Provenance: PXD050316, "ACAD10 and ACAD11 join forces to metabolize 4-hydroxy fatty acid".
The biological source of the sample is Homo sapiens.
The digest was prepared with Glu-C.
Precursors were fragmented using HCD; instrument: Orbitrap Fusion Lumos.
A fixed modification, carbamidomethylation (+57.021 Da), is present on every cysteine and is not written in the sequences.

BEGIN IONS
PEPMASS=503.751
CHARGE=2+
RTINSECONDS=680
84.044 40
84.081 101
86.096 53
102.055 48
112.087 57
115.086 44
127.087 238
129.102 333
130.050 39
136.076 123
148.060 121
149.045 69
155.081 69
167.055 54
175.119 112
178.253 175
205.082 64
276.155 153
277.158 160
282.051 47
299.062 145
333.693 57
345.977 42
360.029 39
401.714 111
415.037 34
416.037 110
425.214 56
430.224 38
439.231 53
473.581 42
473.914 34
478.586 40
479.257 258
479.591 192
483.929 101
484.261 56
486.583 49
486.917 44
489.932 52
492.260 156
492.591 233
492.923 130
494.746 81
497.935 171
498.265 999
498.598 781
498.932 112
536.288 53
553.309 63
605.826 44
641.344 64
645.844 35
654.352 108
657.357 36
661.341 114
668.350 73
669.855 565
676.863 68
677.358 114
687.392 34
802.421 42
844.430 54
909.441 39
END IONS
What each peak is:
mz,ion
148.06,y1 +E
205.08,y2 +G
909.44,y8
687.39,b6
802.42,b7 +D
401.71,b7^2
430.22,b8^2 +G
130.05,y1-18
494.75,prec-18^2
84.04,imm. E-18
84.08,imm. K-17
102.06,imm. E
112.09,imm. R-17
Call: PSRKFADGE
Estimated confidence: good, 90%
Calculated mass: 1005.4880 Da
Share of listed intensity explained: 10%
Backbone bonds with an ion: 4 of 8
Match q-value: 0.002
Source protein: Delta(14)-sterol reductase LBR (LBR, Q14739)
Protein's organism: Homo sapiens
Order taken from the database: S2-A6